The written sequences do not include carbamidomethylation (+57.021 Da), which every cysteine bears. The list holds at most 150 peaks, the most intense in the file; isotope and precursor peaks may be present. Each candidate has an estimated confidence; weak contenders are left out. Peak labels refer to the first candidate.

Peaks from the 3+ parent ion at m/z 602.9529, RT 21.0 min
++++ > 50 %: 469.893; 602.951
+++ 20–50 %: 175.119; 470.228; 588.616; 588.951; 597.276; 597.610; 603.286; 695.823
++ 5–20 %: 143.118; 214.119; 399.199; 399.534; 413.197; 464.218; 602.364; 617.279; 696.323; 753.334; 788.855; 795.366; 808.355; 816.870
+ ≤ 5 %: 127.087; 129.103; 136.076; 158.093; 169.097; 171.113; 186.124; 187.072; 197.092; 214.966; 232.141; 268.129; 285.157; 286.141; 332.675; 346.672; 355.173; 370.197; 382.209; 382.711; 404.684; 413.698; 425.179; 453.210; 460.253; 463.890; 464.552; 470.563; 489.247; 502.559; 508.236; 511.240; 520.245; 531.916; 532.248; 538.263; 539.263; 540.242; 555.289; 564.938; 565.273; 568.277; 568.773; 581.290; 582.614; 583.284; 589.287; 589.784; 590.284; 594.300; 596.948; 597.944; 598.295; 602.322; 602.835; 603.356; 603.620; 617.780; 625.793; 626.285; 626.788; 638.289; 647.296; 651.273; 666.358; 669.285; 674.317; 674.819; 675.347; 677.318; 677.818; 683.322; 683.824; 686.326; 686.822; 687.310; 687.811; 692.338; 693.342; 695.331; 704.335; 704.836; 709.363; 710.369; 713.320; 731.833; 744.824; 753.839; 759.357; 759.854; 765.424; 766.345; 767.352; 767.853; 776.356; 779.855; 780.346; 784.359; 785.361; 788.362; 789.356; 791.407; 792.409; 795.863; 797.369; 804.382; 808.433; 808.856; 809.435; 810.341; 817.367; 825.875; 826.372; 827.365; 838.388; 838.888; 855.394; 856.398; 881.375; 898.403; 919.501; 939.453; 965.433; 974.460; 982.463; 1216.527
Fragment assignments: y1 +R = 175.119; y3 +YD = 453.210; y4 +S = 540.242; y5 +E = 669.285; y6^2 +R = 413.197; y8^2 +VD = 520.245; y9^2 +R = 598.295; y11^2 +PD = 704.335; y12^3 +D = 508.236; y13^2 +A = 797.369; y13^3 = 531.916; y14^3 +V = 564.938; b2 +(carb)-AV = 214.119; b3 +A = 285.157; b9 = 982.463; b13^2 = 759.357; b14^2 +D = 816.870; y1-NH3 = 158.093; y5-H2O = 651.273; y6-NH3 = 808.355; y6-NH3^2 = 404.684; y8-H2O^2 = 511.240; y10-NH3^2 = 647.296; y11-H2O^2 = 695.331; y11-NH3^2 = 695.823; y12-NH3^2 = 753.334; y13-H2O^2 = 788.362; y13-NH3^2 = 788.855; y14-NH3^2 = 838.388; b9-NH3 = 965.433; b11-NH3^2 = 625.793; a2 = 186.124; p-H2O^3 = 596.948; p-NH3^3 = 597.276; p^3 = 602.951; int(VAD) = 286.141; int(PDRVD) = 583.284; immonium Y = 136.076; y6^2 isotope = 413.698; y13^3 isotope = 532.248; y14^3 isotope = 565.273; p-NH3^3 isotope = 597.610; p-NH3^3 2nd isotope = 597.944; p^3 isotope = 603.286; p^3 2nd isotope = 603.620; y11-NH3^2 isotope = 696.323; y11^2 isotope = 704.836; y12-NH3^2 isotope = 753.839; b13^2 isotope = 759.854; y13-NH3^2 isotope = 789.356; b14^2 isotope = 817.367; y14-NH3^2 isotope = 838.888
Sequences that fit:
  (carb)-AVADPDRVDRESYDR, probability 80%
Precursor neutral mass: 1805.837 Da

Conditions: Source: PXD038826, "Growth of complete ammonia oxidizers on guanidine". Sample origin: Candidatus Nitrospira inopinata. Enzymatic digestion was performed using trypsin. The fragmentation method was HCD, and the measurements were made on Q Exactive HF.